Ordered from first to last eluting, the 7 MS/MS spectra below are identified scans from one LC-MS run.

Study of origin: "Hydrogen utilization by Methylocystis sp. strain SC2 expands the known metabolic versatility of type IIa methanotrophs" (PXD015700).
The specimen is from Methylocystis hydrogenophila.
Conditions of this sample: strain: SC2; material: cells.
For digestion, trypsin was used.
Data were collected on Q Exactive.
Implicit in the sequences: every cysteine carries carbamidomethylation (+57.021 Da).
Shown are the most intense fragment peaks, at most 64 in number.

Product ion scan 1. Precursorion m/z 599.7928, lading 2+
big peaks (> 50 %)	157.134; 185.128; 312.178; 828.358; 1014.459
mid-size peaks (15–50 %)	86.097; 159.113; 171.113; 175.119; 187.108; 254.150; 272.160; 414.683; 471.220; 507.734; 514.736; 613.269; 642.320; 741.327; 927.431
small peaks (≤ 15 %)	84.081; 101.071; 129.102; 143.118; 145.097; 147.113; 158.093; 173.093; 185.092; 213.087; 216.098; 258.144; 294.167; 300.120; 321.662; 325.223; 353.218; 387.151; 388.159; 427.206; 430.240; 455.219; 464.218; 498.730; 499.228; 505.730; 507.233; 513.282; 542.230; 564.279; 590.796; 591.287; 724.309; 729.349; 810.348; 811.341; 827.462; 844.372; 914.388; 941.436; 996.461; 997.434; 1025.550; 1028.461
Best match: ALSVSQADDHR
Match confidence: 0.99
What each peak is: Imm-L/I (86.10) | Imm-Q (101.07) | a2 (157.13) | y1-NH3 (158.09) | int(SV-CO) (159.11) | y1 (175.12) | b2 (185.13) | int(SV) (187.11) | int(SQ) (216.10) | b3-H2O (254.15) | b3 (272.16) | y2-H2O (294.17) | y2 (312.18) | b4-H2O (353.22) | y7++ (414.68) | y3 (427.21) | y8++ (464.22) | y9-H2O++ (498.73) | y9-H2O++ M+1 (499.23) | y9++ (507.73) | y4 (542.23) | y10++ (564.28) | y5 (613.27) | y6 (741.33) | y7-H2O (810.35) | y7 (828.36) | y8 (927.43) | y9-NH3 (997.43) | y9 (1014.46)

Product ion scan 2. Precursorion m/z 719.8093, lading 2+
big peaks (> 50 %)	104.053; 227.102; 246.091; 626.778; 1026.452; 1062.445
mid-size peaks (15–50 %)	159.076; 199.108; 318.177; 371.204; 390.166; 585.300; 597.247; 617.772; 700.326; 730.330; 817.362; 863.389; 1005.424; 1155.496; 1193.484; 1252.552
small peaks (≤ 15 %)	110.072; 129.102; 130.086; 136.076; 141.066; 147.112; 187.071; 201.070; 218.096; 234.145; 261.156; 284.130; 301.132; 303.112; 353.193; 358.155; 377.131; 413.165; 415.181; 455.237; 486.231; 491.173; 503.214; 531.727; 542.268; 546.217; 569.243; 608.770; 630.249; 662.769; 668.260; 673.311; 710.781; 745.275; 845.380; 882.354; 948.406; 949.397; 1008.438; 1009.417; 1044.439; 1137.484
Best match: DAPEYYDVDHSK
Match confidence: 0.99
Protein: Small ribosomal subunit protein uS4 (rpsD, A0ABX6EM58)
Position in protein: 163-174
What each peak is: Imm-H (110.07) | y1-H2O (129.10) | y1-NH3 (130.09) | Imm-Y (136.08) | y1 (147.11) | a2 (159.08) | b2 (187.07) | int(PE-CO) (199.11) | int(PE) (227.10) | y2 (234.15) | y3-H2O (353.19) | y3 (371.20) | int(PEY) (390.17) | b4 (413.17) | y4 (486.23) | y9-H2O++ (569.24) | y5 (585.30) | y10-H2O++ (617.77) | y10++ (626.78) | int(PEYYD) (668.26) | y6 (700.33) | y7-H2O (845.38) | y7 (863.39) | y8-H2O (1008.44) | y8-NH3 (1009.42) | y8 (1026.45) | y9-H2O (1137.48) | y9 (1155.50) | y10 (1252.55)

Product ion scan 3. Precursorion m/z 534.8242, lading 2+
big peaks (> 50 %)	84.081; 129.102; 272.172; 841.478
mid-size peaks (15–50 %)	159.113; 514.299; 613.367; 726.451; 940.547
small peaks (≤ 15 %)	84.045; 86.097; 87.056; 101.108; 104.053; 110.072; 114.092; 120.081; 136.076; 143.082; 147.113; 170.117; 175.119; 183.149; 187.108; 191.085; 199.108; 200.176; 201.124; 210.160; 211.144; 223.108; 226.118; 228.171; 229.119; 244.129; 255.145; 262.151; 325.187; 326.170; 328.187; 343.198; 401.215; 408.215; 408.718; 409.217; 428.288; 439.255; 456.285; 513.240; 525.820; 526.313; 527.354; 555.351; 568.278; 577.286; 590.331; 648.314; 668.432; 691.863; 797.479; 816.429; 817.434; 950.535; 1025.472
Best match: KVDLVIEPR
Match confidence: 0.99
What each peak is: Imm-E-H2O (84.05) | Imm-K-NH3 (84.08) | Imm-L/I (86.10) | a1 (101.11) | y1 (175.12) | a2 (200.18) | int(DL-CO) (201.12) | b2-H2O (210.16) | b2-NH3 (211.14) | b2 (228.17) | int(DL) (229.12) | y2-NH3 (255.15) | y2 (272.17) | b3-H2O (325.19) | b3-NH3 (326.17) | int(VDL) (328.19) | b3 (343.20) | y3 (401.22) | a4 (428.29) | b4-NH3 (439.26) | b4 (456.29) | y4 (514.30) | precursor-H2O++ (525.82) | precursor-NH3++ (526.31) | a5 (527.35) | b5 (555.35) | y5 (613.37) | b6 (668.43) | y6 (726.45) | b7 (797.48) | y7 (841.48) | y8 (940.55)

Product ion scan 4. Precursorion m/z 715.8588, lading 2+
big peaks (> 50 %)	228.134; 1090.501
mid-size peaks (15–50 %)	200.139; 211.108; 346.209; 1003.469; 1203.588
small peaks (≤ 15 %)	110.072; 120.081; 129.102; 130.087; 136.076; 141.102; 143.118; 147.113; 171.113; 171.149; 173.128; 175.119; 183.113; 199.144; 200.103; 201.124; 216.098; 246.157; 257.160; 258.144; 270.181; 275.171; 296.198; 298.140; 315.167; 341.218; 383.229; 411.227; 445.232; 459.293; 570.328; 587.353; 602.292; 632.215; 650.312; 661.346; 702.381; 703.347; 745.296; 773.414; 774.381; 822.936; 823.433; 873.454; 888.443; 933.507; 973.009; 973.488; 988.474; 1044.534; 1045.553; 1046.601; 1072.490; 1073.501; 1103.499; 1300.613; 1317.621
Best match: INLSDDADQIAQK
Match confidence: 0.99
What each peak is: y1-H2O (129.10) | y1-NH3 (130.09) | y1 (147.11) | int(LS-CO) (173.13) | int(LS-H2O) (183.11) | int(AQ) (200.10) | a2 (200.14) | int(LS) (201.12) | b2-NH3 (211.11) | b2 (228.13) | y2-H2O (257.16) | y2-NH3 (258.14) | y2 (275.17) | int(NLS) (315.17) | b3 (341.22) | y3 (346.21) | b4-NH3 (411.23) | y4 (459.29) | y5-NH3 (570.33) | y5 (587.35) | y11++ (602.29) | y12-H2O++ (650.31) | y6 (702.38) | y7 (773.41) | y8 (888.44) | y9 (1003.47) | y10-H2O (1072.49) | y10-H2O M+1 (1073.50) | y10 (1090.50) | y11 (1203.59) | y12-NH3 (1300.61) | y12 (1317.62)

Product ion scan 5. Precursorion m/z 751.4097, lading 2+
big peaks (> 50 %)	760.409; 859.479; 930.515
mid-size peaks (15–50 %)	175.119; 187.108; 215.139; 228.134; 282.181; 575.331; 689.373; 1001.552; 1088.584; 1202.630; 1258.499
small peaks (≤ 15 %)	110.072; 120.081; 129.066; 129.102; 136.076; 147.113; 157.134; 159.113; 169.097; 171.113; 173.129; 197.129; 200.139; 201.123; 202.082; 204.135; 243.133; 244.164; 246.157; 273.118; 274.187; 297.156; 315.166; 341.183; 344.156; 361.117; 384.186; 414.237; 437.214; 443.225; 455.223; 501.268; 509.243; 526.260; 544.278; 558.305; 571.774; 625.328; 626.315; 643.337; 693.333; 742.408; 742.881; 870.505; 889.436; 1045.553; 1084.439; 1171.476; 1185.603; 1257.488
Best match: VSINSAAVANPGFVR
Match confidence: 0.99
Protein: Imidazole glycerol phosphate synthase subunit HisF (hisF, A0A3G8M6Y9)
Position in protein: 100-114
What each peak is: Imm-F (120.08) | a2 (159.11) | b2-H2O (169.10) | int(AV) (171.11) | int(SI-CO) (173.13) | y1 (175.12) | b2 (187.11) | int(IN-CO) (200.14) | int(SI) (201.12) | int(NS) (202.08) | int(IN) (228.13) | int(NSA) (273.12) | y2 (274.19) | b3-H2O (282.18) | int(SIN-H2O) (297.16) | int(SIN) (315.17) | int(NSAA) (344.16) | b4 (414.24) | b5 (501.27) | y5-NH3 (558.31) | y5 (575.33) | b7-H2O (625.33) | b7-NH3 (626.32) | b7 (643.34) | y6 (689.37) | b8 (742.41) | y7 (760.41) | y8 (859.48) | y9 (930.52) | y10 (1001.55) | y11 (1088.58) | y12-NH3 (1185.60) | y12 (1202.63)

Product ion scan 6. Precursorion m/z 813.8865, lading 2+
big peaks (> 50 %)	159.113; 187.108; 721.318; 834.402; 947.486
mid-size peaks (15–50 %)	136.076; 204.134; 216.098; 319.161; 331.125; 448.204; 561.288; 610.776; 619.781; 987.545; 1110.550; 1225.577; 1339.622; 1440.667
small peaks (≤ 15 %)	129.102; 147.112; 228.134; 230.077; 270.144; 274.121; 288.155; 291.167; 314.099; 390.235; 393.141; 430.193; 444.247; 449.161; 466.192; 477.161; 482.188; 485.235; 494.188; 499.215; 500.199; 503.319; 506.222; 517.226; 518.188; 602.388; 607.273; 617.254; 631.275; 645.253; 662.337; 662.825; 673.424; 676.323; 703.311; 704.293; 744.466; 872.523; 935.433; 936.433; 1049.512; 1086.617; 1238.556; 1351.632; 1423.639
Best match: SVTNDYIICLEDGK
Match confidence: 0.99
What each peak is: y1-H2O (129.10) | Imm-Y (136.08) | y1 (147.11) | a2 (159.11) | b2 (187.11) | y2 (204.13) | int(TN) (216.10) | int(ND) (230.08) | b3-H2O (270.14) | int(IC) (274.12) | b3 (288.16) | y3 (319.16) | int(TND) (331.13) | int(NDY) (393.14) | y4-H2O (430.19) | y4 (448.20) | int(TNDY) (494.19) | b5-H2O (499.22) | b5-NH3 (500.20) | int(NDYI) (506.22) | b5 (517.23) | int(CLED) (518.19) | y5 (561.29) | y6-H2O (703.31) | y6-NH3 (704.29) | y6 (721.32) | y7 (834.40) | y8 (947.49) | y9 (1110.55) | y10 (1225.58) | y11 (1339.62) | b12 (1423.64) | y12 (1440.67)

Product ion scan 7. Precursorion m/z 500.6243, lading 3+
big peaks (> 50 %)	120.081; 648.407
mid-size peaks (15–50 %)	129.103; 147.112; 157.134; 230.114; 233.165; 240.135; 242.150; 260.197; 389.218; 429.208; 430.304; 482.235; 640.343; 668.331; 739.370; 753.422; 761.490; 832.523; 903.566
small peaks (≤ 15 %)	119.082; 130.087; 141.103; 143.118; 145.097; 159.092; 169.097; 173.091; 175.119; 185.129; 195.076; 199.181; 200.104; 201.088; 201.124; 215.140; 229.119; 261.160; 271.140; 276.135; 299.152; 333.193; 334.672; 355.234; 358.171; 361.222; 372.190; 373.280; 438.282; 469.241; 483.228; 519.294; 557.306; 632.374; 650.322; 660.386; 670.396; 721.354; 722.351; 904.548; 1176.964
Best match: TQQAAPAALFAGLLK
Match confidence: 0.99
Protein: Enoyl-[acyl-carrier-protein] reductase [NADH] (fabI, A0A3G8M8Y2)
Position in protein: 2-16
What each peak is: Imm-F (120.08) | y1-H2O (129.10) | y1-NH3 (130.09) | int(AP-CO) (141.10) | y1 (147.11) | int(AL-CO) (157.13) | int(AP) (169.10) | int(AL) (185.13) | int(QA) (200.10) | b2 (230.11) | int(LF-CO) (233.17) | int(AAP) (240.14) | int(AGL) (242.15) | y2 (260.20) | int(LF) (261.16) | int(QAA) (271.14) | int(FAG) (276.14) | int(AGLL) (355.23) | b3 (358.17) | y3 (373.28) | int(LFAG) (389.22) | b4 (429.21) | y4 (430.30) | b5-H2O (482.24) | a7 (640.34) | y6 (648.41) | b7-H2O (650.32) | b7 (668.33) | b8-H2O (721.35) | b8-NH3 (722.35) | b8 (739.37) | y7 (761.49) | y8 (832.52) | y9 (903.57)